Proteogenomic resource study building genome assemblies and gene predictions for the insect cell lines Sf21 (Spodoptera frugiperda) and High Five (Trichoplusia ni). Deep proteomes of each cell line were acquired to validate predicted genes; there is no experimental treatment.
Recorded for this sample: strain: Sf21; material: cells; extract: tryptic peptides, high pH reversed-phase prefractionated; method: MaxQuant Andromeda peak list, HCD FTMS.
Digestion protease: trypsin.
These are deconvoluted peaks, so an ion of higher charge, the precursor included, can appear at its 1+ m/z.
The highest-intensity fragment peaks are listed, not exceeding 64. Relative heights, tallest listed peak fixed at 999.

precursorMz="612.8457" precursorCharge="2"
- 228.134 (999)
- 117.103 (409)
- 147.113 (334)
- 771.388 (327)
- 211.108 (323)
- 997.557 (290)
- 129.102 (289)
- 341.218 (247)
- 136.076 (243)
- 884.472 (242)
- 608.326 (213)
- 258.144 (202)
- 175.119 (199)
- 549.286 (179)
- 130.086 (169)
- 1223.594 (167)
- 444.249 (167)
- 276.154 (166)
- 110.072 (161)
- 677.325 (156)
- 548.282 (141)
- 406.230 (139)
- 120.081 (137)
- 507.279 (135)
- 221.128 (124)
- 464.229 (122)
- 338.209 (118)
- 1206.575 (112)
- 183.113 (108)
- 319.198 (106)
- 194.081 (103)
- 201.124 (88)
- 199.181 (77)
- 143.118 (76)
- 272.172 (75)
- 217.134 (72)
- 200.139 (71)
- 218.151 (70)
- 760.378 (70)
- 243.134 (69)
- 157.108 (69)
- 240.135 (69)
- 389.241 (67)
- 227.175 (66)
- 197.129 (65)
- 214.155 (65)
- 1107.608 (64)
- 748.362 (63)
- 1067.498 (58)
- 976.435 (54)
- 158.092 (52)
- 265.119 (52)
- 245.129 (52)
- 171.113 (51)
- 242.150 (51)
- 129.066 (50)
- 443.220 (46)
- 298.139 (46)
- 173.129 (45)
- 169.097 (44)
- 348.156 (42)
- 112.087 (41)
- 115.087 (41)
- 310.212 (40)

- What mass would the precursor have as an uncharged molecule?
  1223.677 Da, the result of (m/z minus 1.00728) times 2.

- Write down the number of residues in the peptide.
  It contains 11 residues.

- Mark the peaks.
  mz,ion
147.11,y1
218.15,y2
319.20,y3
406.23,y4
507.28,y5
608.33,y6
771.39,y7
884.47,y8
997.56,y9
228.13,b2
341.22,b3
129.10,y1-H2O
130.09,y1-NH3
201.12,y2-NH3
1107.61,y10-H2O
211.11,b2-NH3
200.14,a2
199.18,LL-CO internal
214.16,QL-CO internal
227.18,LL internal
242.15,QL internal
265.12,YT internal
136.08,imm(Y)

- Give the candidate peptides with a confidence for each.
  VQLLYTTSTAK
Estimated probability: 0.99

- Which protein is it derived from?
  alpha-1,2-Mannosidase (LOC118277199, A0A9R0DGD9, Spodoptera frugiperda), residues 564 to 574 (not unique: other genes encoding it, 2).

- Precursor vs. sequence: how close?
  The calculated value is m/z 612.8454, and the resulting error is +0.6 ppm.